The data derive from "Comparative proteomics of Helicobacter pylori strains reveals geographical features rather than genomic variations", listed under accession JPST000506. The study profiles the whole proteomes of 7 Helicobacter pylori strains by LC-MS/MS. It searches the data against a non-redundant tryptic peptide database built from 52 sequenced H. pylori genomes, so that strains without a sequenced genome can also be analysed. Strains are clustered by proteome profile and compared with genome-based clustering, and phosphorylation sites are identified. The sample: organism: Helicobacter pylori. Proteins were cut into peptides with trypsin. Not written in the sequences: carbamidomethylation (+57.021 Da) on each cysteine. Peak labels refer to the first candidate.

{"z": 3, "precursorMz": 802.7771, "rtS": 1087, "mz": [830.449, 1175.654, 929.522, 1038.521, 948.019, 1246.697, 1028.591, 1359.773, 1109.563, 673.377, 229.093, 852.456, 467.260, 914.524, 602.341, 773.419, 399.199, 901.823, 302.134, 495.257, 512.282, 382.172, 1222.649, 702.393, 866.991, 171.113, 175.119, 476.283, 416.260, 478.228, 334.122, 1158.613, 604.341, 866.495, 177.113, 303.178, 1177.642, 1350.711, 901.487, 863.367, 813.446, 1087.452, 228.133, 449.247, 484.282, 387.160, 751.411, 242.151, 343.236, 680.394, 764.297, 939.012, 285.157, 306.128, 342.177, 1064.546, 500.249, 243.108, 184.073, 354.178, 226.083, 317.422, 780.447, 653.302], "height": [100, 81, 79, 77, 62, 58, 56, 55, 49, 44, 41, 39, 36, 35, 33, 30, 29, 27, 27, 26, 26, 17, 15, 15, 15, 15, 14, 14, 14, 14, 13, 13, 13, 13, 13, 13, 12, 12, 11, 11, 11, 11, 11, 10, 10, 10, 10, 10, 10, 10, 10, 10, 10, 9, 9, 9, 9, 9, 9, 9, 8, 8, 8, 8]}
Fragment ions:
175.119,y1 +R
702.393,y6
773.419,y7 +A
830.449,y8 +G
929.522,y9 +V
1028.591,y10 +V
1175.654,y11 +F
1246.697,y12 +A
1359.773,y13 +L
680.394,y13++
780.447,y15++ +TV
866.495,y17++ +TA
948.019,y18++ +Y
171.113,b2 +GL
285.157,b3 +N
399.199,b4 +N
512.282,b5 +I
1158.613,y11-NH3
939.012,y18-H2O++
382.172,b4-NH3
495.257,b5-NH3
484.282,a5
228.133,internal-LN
229.093,internal-NN
342.177,internal-LNN
449.247,internal-IYTA
866.991,y17++ 13C
Sequence: GLNNIYTATVLAFVVGAQEAAKR
Posterior probability: 0.99
Precursor error: +1.2 ppm | Bonds covered: 15 of 22 | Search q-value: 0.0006 | Precursor neutral mass: 2405.309 Da | Order not fixed by the main ion series: G1-L2, T7-A8, T9-V10, Q18-K22